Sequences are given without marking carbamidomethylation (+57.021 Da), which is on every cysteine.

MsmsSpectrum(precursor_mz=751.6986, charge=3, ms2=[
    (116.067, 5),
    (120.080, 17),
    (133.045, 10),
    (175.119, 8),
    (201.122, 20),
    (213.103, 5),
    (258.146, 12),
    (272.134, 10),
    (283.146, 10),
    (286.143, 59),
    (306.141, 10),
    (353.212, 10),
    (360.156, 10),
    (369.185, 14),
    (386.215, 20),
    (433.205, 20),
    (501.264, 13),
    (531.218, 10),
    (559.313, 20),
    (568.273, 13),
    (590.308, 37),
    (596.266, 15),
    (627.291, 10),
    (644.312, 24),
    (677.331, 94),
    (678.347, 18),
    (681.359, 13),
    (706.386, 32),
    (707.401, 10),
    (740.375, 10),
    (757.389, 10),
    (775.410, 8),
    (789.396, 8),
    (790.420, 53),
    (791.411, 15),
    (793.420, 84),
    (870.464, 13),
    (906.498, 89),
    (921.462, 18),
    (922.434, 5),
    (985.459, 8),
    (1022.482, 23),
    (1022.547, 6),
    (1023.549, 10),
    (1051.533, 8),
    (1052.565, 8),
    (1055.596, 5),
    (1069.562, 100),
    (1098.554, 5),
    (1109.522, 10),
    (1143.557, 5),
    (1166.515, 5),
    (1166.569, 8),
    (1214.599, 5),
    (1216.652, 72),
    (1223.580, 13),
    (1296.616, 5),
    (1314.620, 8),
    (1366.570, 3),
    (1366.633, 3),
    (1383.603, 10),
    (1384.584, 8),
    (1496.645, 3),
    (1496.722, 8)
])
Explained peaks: 175.12 = y1 +R | 386.22 = y3 +PN | 590.31 = y5 +GF | 677.33 = y6 +S | 790.42 = y7 +L | 921.46 = y8 +M | 1109.52 = y10 +ST | 1166.57 = y11 +G | 1223.58 = y12 +G | 1383.60 = y13 +C | 1496.72 = y14 +L | 360.16 = b3 +DLM | 531.22 = b5 +GN | 644.31 = b6 +I | 757.39 = b7 +L | 870.46 = b8 +L | 272.13 = y2-NH3 | 369.19 = y3-NH3 | 1366.57 = y13-NH3 | 627.29 = b6-NH3 | 740.38 = b7-NH3 | 1314.62 = b13-H2O | 201.12 = a2 | 258.15 = LSG internal | 120.08 = immonium F
Suggested sequence: DLMGNILLCGGSTMLSGFPNR, very strong, 99%
Mods: only the fixed ones; Calculated mass: 2252.0752 Da; Intensity explained: 37%; Protein: Actin-like protein 7A (ACTL7A, A0A8D1FNL3); Location: 357-377; Neutral mass: 2252.074 Da

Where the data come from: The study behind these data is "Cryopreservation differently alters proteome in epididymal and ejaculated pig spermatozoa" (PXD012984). Species: Sus scrofa domesticus. Recorded for this sample: material: spermatozoa. The protein sample was treated with trypsin for digestion. The experiment used TripleTOF 5600 as its mass spectrometer.